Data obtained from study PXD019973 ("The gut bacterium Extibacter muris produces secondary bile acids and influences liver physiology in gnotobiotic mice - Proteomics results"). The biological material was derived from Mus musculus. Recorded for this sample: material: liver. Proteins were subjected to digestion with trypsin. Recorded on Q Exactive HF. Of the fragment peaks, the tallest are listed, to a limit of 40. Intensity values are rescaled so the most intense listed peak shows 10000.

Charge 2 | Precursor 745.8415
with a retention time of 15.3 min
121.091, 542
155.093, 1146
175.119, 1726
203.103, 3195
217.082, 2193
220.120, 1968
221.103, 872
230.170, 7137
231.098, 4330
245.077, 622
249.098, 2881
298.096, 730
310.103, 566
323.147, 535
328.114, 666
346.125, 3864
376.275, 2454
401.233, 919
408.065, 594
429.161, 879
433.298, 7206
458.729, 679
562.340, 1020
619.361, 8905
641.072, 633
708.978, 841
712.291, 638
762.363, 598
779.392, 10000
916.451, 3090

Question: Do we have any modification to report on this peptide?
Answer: Yes, record carbamidomethylation on C7 and a TMT 6/10/11-plex tag on K11.

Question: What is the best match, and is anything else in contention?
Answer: TEDTQHC[Carbamidomethyl]GEGK[TMT6plex] - high

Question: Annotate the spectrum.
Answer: 779.392 is y5, 619.361 is y4, 433.298 is y2, 230.170 is cleaved tag, 231.098 is b2, 346.125 is b3, 203.103 is a2, 916.451 is y6, 376.275 is y1, 217.082 is internal DT, 562.340 is y3, 429.161 is b4-H2O, 298.096 is internal HC[Carbamidomethyl], 458.729 is y6 2+, 328.114 is b3-H2O, 712.291 is b6, 245.077 is internal ED, 762.363 is y5-NH3

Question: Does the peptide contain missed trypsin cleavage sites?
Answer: Missed cleavages: none.